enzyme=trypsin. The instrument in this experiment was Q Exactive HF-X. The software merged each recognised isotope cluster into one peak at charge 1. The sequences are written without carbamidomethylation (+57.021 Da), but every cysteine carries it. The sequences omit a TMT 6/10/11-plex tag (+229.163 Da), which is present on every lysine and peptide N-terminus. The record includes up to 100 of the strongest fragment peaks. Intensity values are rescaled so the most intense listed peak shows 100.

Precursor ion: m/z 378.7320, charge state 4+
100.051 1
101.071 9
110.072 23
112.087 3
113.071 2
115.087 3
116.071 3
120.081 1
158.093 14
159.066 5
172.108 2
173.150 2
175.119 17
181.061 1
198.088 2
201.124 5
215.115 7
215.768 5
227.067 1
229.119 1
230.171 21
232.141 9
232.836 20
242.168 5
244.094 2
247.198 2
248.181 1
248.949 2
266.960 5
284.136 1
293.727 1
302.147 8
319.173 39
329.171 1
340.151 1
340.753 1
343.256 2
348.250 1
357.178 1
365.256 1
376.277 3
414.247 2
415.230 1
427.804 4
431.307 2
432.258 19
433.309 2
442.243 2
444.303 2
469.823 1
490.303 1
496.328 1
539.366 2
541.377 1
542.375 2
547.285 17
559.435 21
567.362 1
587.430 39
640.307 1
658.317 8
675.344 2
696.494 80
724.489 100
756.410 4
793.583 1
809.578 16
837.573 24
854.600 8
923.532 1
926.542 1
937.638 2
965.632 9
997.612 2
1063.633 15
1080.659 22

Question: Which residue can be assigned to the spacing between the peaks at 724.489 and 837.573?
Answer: gap=113.084; residue=leucine or isoleucine (L/I); residue mass=113.084

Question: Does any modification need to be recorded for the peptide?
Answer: No.

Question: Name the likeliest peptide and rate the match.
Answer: KHLQDLSGR
Match probability: 99%
Close rivals: none close

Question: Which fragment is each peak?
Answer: 175.12: y1, 232.14: y2, 319.17: y3, 432.26: y4, 547.29: y5, 675.34: y6, 587.43: b1, 724.49: b2, 242.17: b2^3, 837.57: b3, 965.63: b4, 1080.66: b5, 158.09: y1-NH3, 215.12: y2-NH3, 302.15: y3-NH3, 414.25: y4-H2O, 415.23: y4-NH3, 658.32: y6-NH3, 329.17: y6-H2O^2, 1063.63: b5-NH3, 559.44: a1, 696.49: a2, 809.58: a3, 937.64: a4, 201.12: internal LS, 229.12: internal DL, 244.09: internal QD, 357.18: internal LQD, 101.07: imm(Q), 110.07: imm(H), 112.09: imm(R-NH3), 230.17: cleaved tag